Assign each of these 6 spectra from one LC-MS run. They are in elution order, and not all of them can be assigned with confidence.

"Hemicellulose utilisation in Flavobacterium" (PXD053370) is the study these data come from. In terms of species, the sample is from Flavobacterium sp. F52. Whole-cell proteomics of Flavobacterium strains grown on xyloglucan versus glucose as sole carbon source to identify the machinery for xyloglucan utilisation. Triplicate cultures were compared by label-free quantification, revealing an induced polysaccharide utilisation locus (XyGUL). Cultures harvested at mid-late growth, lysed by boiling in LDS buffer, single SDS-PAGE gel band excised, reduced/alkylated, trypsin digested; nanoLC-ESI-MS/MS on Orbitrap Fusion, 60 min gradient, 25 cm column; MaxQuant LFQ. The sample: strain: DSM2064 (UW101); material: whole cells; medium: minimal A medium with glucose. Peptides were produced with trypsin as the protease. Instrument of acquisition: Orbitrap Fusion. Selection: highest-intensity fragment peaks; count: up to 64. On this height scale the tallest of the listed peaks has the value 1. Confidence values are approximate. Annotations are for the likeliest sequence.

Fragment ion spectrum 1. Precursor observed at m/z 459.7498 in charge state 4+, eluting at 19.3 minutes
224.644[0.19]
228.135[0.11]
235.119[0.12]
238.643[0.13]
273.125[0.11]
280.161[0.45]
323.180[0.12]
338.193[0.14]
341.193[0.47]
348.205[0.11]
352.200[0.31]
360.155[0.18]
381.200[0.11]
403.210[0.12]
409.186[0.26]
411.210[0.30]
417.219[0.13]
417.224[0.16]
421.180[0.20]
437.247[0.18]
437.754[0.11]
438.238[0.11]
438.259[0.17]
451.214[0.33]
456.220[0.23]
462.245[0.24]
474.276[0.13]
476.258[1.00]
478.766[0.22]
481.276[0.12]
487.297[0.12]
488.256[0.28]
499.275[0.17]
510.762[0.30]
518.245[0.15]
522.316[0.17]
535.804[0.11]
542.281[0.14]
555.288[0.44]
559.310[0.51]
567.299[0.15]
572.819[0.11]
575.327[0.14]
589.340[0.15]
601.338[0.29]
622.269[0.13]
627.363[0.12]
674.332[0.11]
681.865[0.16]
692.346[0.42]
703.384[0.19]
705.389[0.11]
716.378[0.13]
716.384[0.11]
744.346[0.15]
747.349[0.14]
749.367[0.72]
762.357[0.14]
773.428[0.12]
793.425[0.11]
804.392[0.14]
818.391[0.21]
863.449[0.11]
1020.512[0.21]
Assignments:
  341.193 y3 +HGK
  456.220 y4 +D
  555.288 y5 +V
  692.346 y6 +H
  749.367 y7 +G
  1020.512 y10 +GTI
  510.762 y10++
  567.299 y11++ +I
  476.258 b4
  589.340 b5 +L
  703.384 b6 +N
  352.200 b6++
  437.247 b8++ +IG
  572.819 b11++ +TIG
  499.275 b14+++ +HVD
  323.180 y3-H2O
  674.332 y6-H2O
  478.766 b9-H2O++
  535.804 b10-NH3++
  228.135 internal LN
  235.119 internal PH
  462.245 internal PHLN
  575.327 internal PHLNI
Peptide: (+26)-SKPHLNIGTIGHVDHGK (prob. 85%)
Modified residues: an acetaldehyde adduct on the N-terminus
Bonds covered: 10 of 16
Order not shown by the fragments: S1-H4, T9-I10, H15-K17

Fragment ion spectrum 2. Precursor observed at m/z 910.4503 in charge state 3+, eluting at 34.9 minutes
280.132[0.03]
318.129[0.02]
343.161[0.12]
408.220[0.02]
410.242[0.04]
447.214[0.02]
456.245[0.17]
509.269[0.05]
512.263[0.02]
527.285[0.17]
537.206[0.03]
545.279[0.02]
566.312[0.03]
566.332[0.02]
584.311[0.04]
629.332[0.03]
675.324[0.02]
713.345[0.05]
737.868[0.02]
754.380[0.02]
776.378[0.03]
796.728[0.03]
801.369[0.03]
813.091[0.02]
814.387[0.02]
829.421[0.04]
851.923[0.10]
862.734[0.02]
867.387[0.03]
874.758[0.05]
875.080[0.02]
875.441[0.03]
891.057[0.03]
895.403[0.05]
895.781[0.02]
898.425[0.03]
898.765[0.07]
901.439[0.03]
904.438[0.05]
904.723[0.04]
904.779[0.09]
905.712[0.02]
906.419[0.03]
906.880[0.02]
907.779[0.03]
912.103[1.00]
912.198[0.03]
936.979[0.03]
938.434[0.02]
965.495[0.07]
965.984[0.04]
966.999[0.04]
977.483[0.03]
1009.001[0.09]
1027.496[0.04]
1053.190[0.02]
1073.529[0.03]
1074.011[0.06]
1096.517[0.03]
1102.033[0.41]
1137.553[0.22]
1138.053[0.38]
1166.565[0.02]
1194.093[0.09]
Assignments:
  447.214 y4
  675.324 y6 +LD
  776.378 y7 +T
  875.441 y8 +V
  1166.565 y11 +AYG
  851.923 y16++
  936.979 y18++ +GI
  965.495 y19++ +G
  1009.001 y20++ +S
  1073.529 y21++ +E
  1102.033 y22++ +G
  1137.553 y23++ +A
  1194.093 y24++ +I
  829.421 y25+++ +V
  343.161 b3 +ENV
  456.245 b4 +I
  527.285 b5 +A
  584.311 b6 +G
  713.345 b7 +E
  1027.496 b11
  977.483 b20++
  509.269 b5-H2O
  904.438 precursor-H2O+++
  904.779 precursor-NH3+++
  1138.053 y23++ isotope
Peptide: ENVIAGESGGITQHIGAYGVTLDN(deam)GQK (prob. 95%)
Modified residues: deamidation on N24
Bonds covered: 14 of 26
Order not shown by the fragments: E1-N2, G10-I11, T12-G16, A17-G19, L22-D23, N24-K27

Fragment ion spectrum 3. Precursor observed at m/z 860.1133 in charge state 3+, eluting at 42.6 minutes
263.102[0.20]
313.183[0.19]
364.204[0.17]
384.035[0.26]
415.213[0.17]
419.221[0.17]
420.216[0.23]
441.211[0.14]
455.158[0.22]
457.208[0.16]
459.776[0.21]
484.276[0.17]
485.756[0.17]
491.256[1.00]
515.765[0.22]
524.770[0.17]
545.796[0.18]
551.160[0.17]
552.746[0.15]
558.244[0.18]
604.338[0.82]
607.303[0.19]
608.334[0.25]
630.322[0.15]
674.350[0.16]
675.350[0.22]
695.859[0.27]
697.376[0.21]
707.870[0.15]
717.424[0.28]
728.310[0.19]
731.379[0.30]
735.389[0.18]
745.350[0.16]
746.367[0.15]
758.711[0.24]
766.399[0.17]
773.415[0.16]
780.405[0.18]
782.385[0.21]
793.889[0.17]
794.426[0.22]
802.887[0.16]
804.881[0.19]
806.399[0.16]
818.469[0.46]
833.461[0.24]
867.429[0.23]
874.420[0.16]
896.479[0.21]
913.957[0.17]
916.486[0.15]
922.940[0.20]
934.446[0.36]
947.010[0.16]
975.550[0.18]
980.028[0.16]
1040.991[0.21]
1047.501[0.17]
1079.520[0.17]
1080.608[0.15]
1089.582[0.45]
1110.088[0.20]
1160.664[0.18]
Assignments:
  420.216 y4
  491.256 y5 +A
  604.338 y6 +L
  717.424 y7 +L
  818.469 y8 +T
  1089.582 y11 +N(deam)GV
  766.399 y15++
  806.399 b7
  934.446 b8 +Q
  802.887 b14++
  913.957 y18-NH3++
  441.211 b4-H2O
  515.765 b9-NH3++
  793.889 b14-H2O++
  922.940 b17-NH3++
  313.183 internal AQL
Peptide: SNKEIYAQLIDDVN(deam)GVTLLAASSR (prob. 30%); else SNKEIYAQIIDDVN(deam)GVTILAASSR (prob. 30%); else SNKEIYAQLIDDVN(deam)GVTILAASSR (prob. 30%)

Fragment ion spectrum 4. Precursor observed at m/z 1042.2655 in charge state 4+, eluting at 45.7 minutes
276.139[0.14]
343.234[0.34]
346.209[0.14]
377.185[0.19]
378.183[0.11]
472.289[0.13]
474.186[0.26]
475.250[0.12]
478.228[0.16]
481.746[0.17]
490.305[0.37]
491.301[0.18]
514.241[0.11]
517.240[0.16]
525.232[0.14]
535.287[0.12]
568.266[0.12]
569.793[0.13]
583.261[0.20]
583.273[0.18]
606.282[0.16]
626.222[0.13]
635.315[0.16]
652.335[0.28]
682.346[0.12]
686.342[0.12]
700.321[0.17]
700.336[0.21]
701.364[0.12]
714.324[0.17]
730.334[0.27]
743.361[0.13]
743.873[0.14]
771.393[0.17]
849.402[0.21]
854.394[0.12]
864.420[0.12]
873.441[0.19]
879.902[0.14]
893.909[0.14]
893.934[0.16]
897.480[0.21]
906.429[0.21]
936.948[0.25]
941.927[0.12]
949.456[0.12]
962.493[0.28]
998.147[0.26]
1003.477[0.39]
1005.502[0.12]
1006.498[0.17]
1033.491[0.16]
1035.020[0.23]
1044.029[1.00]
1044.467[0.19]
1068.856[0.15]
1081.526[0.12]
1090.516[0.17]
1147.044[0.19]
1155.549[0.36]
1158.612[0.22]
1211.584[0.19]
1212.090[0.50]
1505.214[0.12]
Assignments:
  343.234 y3 +PVK
  490.305 y4 +F
  897.480 y7 +FM(ox)I
  1211.584 y22++
  1003.477 y27+++
  1068.856 y29+++ +PV
  377.185 b4
  849.402 b9
  962.493 b10 +L
  1158.612 b12 +PV
  472.289 y4-H2O
  1147.044 b23-H2O++
  474.186 internal PMMN
  1212.090 y22++ isotope
Peptide: YVGGVSANTLPVPMMNIIN(deam)GGSHSDAPIAFQEFM(ox)IFPVK (prob. 55%)

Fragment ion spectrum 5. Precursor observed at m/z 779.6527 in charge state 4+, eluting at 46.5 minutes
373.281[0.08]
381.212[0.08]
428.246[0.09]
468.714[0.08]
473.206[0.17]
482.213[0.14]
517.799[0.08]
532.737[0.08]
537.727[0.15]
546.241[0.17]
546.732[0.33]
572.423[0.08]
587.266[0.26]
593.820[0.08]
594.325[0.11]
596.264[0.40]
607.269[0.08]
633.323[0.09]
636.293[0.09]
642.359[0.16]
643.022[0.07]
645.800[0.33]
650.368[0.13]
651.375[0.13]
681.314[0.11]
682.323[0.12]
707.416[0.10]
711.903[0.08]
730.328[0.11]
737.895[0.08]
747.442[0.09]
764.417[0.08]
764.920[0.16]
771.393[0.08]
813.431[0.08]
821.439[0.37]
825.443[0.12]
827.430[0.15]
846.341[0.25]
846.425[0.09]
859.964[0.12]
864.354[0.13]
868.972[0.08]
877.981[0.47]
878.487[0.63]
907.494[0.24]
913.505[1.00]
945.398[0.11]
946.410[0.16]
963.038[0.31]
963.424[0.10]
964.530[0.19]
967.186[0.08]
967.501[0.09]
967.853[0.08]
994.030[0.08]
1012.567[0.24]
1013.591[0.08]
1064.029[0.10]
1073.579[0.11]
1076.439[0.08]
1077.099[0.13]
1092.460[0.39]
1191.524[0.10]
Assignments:
  373.281 y3 +LLK
  593.820 y10++
  650.368 y11++ +L
  764.417 y13++ +DL
  821.439 y14++ +N
  877.981 y15++ +I
  913.505 y16++ +A
  963.038 y17++ +V
  642.359 y17+++
  1012.567 y18++ +V
  1077.099 y19++ +E
  967.186 y25+++
  864.354 b7
  963.424 b8 +V
  482.213 b8++
  1092.460 b9 +E
  546.732 b9++
  1191.524 b10 +V
  596.264 b10++
  645.800 b11++ +V
  681.314 b12++ +A
  868.972 y15-H2O++
  846.341 b7-H2O
  945.398 b8-H2O
  473.206 b8-H2O++
  537.727 b9-H2O++
  587.266 b10-H2O++
  1064.029 b19-NH3++
  594.325 y10++ isotope
  878.487 y15++ isotope
Peptide: ESFNRDN(deam)VEVVAINDLLDVDHLAYLLK (prob. 45%); else ESFN(deam)RDNVEVVAINDLLDVDHLAYLLK (prob. 40%)

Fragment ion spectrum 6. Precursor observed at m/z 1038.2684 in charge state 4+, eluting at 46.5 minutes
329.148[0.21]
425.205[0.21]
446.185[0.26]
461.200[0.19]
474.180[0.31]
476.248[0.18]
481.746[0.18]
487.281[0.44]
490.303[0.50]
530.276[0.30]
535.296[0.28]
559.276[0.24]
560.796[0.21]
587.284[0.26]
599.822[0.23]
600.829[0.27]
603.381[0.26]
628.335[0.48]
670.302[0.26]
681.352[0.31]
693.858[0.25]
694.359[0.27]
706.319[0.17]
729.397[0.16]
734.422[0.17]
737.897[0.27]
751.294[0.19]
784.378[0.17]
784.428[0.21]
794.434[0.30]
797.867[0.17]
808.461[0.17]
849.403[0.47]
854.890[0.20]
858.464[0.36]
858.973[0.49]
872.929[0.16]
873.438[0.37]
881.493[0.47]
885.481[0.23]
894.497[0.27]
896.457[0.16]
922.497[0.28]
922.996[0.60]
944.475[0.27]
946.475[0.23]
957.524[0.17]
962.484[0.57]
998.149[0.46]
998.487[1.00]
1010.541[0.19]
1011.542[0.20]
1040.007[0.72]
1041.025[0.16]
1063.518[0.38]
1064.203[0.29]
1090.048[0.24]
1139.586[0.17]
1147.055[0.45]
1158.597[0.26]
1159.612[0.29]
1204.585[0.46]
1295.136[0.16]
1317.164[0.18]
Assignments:
  490.303 y4
  603.381 y5 +I
  734.422 y6 +M
  881.493 y7 +F
  1010.541 y8 +E
  1147.055 y21++
  1317.164 y24++ +NII
  998.149 y27+++ +PMM
  1063.518 y29+++ +PV
  476.248 b5
  849.403 b9
  962.484 b10 +L
  1158.597 b12 +PV
  560.796 y9-H2O++
  944.475 b10-H2O
  474.180 internal PMMN
  670.302 internal PVPMMN
  998.487 y27+++ isotope
  1011.542 y8 isotope
Peptide: YVGGVSANTLPVPMMNIIN(deam)GGSHSDAPIAFQEFMIFPVK (prob. 55%); else YVGGVSANTLPVPMMNIINGGSHSDAPIAFQ(deam)EFMIFPVK (prob. 15%)